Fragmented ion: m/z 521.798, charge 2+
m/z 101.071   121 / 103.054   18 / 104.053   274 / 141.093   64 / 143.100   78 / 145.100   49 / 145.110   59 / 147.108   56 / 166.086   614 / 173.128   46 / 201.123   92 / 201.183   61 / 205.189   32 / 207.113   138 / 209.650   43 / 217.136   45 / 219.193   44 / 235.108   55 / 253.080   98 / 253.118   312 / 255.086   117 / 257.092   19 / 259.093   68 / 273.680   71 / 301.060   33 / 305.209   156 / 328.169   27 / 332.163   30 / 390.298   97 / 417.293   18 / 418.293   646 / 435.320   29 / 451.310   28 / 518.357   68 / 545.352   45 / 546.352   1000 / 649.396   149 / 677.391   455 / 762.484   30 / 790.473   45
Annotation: 166.086 = y1 +F; 253.118 = y2 +S; 418.293 = b1 +(itraq8)-L; 677.391 = b4 +MGA; 790.473 = b5 +I; 235.108 = y2-18; 390.298 = a1; 649.396 = a4; 762.484 = a5; 173.128 = IS-28 internal; 201.123 = IS internal; 104.053 = M immonium; 305.209 = whole tag
Candidate peptides:
  (itraq8)-LMGAISF	90%
Modified residues: an iTRAQ 8-plex tag on the N-terminus | Molecular formula: C41[13C]7H79N10[15N]O12S | Calculated monoisotopic mass: 1041.5836 Da | Share of listed intensity explained: 55% | Bonds covered: 4 of 6 | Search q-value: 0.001 | From protein: Adenylate cyclase type 4 (ADCY4, Q8NFM4) | Location: 790-796 | Taxon: Homo sapiens | Measured neutral mass: 1041.581 Da | Termini: one end was not made by the enzyme | Residues whose order the peaks leave open: M2-A4

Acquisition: The biological material was derived from Homo sapiens. Conditions of this sample: material: uterosacral ligament connective tissue. The protease used was trypsin. Instrument = Q Exactive.